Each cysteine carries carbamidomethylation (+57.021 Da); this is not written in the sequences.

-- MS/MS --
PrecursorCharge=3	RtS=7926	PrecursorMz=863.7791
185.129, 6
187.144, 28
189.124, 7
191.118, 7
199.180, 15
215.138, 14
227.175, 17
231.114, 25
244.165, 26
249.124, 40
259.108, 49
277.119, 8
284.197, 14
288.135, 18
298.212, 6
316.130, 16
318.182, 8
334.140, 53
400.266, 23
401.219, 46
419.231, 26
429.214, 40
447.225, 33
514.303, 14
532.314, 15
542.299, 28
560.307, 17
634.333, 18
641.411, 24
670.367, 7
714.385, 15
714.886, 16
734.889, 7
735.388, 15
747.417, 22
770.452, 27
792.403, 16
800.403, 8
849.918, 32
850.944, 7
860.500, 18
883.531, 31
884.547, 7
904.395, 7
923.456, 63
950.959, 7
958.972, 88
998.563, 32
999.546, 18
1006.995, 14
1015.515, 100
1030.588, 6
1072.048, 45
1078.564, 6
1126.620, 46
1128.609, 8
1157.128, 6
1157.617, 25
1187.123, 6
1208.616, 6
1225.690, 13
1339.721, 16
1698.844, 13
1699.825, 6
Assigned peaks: {"244.165": "y2", "400.266": "y3", "641.411": "y5", "770.452": "y6", "883.531": "y7", "998.563": "y8", "1126.620": "y9", "1225.690": "y10", "1339.721": "y11", "670.367": "y11 2+", "734.889": "y12 2+", "792.403": "y13 2+", "1698.844": "y14", "849.918": "y14 2+", "923.456": "y15 2+", "958.972": "y16 2+", "1015.515": "y17 2+", "1072.048": "y18 2+", "1128.609": "y19 2+", "277.119": "b2", "334.140": "b3", "447.225": "b4", "560.307": "b5", "1006.995": "y17-NH3 2+", "259.108": "b2-H2O", "316.130": "b3-H2O", "429.214": "b4-H2O", "542.299": "b5-H2O", "249.124": "a2", "419.231": "a4", "532.314": "a5", "185.129": "int LA", "199.180": "int LI-CO", "227.175": "int LI", "284.197": "int GLI", "298.212": "int ILA", "318.182": "int FGL"}
Best match: EFGLILAFDDENVQDLEQLRPK 99%
Modified residues: none; Elemental formula: C116H181N29O38; Calculated monoisotopic mass: 2588.3122 Da; Precursor mass error: +1.2 ppm; Matched intensity: 73%; Protein: Low molecular weight phosphotyrosine protein phosphatase (NEMVEDRAFT_v1g241359, A7RXH1); Position in protein: 84-105; Protein's organism: Nematostella vectensis; Observed mass: 2588.315 Da; Order taken from the database: E1-F2, Q18-L19, P21-K22

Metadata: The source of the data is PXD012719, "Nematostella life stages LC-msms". The biological source of the sample is Nematostella vectensis. The protease here was trypsin. Setup: Q Exactive, HCD.